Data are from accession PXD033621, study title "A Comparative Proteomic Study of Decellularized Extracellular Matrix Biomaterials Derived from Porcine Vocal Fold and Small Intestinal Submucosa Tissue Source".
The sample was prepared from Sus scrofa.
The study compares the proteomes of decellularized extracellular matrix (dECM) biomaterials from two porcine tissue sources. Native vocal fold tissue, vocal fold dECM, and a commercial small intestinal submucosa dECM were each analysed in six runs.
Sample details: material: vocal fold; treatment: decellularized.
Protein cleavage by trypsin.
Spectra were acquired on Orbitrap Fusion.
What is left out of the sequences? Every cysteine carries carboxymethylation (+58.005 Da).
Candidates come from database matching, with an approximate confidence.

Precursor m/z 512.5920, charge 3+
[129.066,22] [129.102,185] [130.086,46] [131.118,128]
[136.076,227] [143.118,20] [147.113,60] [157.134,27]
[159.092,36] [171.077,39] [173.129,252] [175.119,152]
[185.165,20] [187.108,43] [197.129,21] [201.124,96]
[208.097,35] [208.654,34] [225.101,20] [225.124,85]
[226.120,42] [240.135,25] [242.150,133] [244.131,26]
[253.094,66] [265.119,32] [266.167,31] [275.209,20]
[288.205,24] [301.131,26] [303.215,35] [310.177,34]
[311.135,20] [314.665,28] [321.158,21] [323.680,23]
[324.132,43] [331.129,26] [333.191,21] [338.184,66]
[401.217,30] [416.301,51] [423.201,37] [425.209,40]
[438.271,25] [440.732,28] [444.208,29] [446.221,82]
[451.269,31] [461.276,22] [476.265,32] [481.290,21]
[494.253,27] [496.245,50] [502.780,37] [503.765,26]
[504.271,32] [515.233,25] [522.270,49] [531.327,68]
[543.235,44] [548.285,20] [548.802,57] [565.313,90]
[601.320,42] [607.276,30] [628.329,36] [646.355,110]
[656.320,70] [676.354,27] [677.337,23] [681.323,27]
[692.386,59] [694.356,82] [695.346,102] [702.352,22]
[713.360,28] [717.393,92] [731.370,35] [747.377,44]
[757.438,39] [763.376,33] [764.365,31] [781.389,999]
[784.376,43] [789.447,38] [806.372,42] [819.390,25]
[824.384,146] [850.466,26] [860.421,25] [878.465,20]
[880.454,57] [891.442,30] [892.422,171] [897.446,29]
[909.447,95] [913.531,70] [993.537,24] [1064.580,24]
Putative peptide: GNYHAIYADDLKR
Probability correct: 99%
Precursor mass error: +0.9 ppm
Matched intensity: 20%
Backbone bonds with an ion: 10 of 12
Protein match: Protein S100 (S100A8, C3S7K5)
Position in protein: 24-36
Organism: Sus scrofa
Observed mass: 1534.754 Da
Residues the ladder does not order: G1-Y3
Peak labels: imm(Y) at 136.076; y1 at 175.119; y3²⁺ at 208.654; y4²⁺ at 266.167; y2 at 303.215; y5²⁺ at 323.680; y10³⁺ at 401.217; y3 at 416.301; y7²⁺ at 440.732; y4 at 531.327; b5 at 543.235; y10²⁺ at 601.320; y5 at 646.355; b6 at 656.320; b12²⁺ at 681.323; y6 at 717.393; y12-NH3²⁺ at 731.370; b7 at 819.390; y7 at 880.454; y8 at 993.537; y9 at 1064.580